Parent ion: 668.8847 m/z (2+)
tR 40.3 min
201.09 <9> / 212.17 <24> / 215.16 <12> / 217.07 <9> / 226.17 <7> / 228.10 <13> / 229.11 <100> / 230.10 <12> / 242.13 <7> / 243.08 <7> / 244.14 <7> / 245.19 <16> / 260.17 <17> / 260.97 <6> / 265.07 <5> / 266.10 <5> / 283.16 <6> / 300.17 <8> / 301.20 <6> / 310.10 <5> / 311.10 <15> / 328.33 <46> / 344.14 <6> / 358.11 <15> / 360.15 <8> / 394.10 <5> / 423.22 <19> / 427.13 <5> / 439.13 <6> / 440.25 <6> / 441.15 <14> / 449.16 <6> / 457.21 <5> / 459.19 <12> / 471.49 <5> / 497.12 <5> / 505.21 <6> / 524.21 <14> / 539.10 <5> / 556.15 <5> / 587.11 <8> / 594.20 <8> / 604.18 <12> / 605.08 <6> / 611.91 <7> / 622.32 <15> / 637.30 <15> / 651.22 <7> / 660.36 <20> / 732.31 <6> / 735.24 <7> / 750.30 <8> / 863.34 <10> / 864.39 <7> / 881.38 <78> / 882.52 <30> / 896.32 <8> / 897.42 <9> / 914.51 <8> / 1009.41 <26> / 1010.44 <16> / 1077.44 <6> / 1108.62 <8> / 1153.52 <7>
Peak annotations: 260.17: y2 +LK, 423.22: y3 +Y, 524.21: y4 +T, 637.30: y5 +L, 881.38: y7 +PF, 441.15: y7 2+, 1009.41: y8 +K, 505.21: y8 2+, 1108.62: y9 +V, 611.91: y10 2+ +N, 229.11: b2 +NN, 328.33: b3 +V, 914.51: b8, 1077.44: b9 +Y, 242.13: y2-H2O, 212.17: b2-NH3, 310.10: b3-H2O, 311.10: b3-NH3, 439.13: b4-NH3, 896.32: b8-H2O, 897.42: b8-NH3, 201.09: a2, 300.17: a3, 882.52: y7 M+1, 1010.44: y8 M+1
Candidate: NNVKPFLTYLK
Match probability: 0.99
Other candidates: nothing close
Molecular formula: C64H101N15O16; Theoretical neutral mass: 1335.7551 Da; Precursor mass error: -0.2 ppm; Share of listed intensity explained: 61%; Backbone bonds with an ion: 8 of 10; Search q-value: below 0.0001; Protein: Uncharacterized membrane protein YvbJ (yvbJ, O32247); Position in protein: 116-126

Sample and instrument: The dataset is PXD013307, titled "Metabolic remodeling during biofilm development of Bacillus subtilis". Sampled organism(s): Bacillus subtilis subsp. subtilis NCIB 3610 = ATCC 6051 = DSM 10. Digestion enzyme: trypsin. Ions fragmented via HCD. Fragment m/z values are accurate only to about 0.5.